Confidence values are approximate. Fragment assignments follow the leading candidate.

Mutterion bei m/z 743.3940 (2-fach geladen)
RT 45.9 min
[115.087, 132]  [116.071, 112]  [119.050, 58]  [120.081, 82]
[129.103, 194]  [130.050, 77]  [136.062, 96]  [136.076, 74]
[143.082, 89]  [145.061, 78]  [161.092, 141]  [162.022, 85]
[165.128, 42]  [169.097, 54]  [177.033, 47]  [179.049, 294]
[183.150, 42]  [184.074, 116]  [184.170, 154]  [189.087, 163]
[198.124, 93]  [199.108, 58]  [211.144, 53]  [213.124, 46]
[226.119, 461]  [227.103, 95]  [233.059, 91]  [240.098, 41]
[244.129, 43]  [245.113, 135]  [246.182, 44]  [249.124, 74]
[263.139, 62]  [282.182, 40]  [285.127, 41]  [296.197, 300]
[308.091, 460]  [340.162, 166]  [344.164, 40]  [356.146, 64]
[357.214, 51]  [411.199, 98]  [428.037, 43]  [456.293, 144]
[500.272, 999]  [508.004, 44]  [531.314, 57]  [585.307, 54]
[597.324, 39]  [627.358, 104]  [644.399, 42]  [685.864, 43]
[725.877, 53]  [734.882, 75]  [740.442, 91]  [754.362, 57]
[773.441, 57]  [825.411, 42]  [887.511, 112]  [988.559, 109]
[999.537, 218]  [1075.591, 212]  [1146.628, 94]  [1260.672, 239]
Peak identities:
357.21 → y(4)+
627.36 → y(6)+
740.44 → y(7)+
887.51 → y(8)+
988.56 → y(9)+
1075.59 → y(10)+
1146.63 → y(11)+
1260.67 → y(12)+
226.12 → b(2)+
340.16 → b(3)+
411.20 → b(4)+
685.86 → y(13)-H2O++
198.12 → a(2)+
734.88 → precursor-NH3++
282.18 → PAL internal
120.08 → F immonium
What it could be:
1. PQNASTFINRPALG | 99%
Error: -0.1 ppm | Share of listed intensity explained: 27% | Bonds covered: 8 of 13 | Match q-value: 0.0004 | From protein: 4-aminobutyrate aminotransferase, mitochondrial (Abat, P61922) | Precursor neutral mass: 1484.773 Da | Residues the ladder does not order: P1-Q2, N9-R10, P11-G14

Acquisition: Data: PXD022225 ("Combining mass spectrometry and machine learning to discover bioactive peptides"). The biological material was derived from Mus musculus. Peptidome map of seven metabolically active mouse tissues (liver, muscle, ileum, brain, pancreas, epididymal and subcutaneous fat) from four diabetes-research mouse groups: leptin receptor-deficient db/db versus db/+ on C57BL/KS, and C57BL/6J on low-fat versus high-fat diet, with 12 animals per group. The data were used to train a machine learning model that ranks candidate bioactive peptides, some of which were then tested for function. Heat-stabilized tissue extracted with 0.5% acetic acid or 6 M urea, 10 kDa MWCO filtration, C8 StageTips, no reduction/alkylation; nano-LC C18 160 min gradient on Q Exactive/QE HF, top6 HCD DDA. Digestion protocol: none (no protease). How were the ions fragmented? By HCD.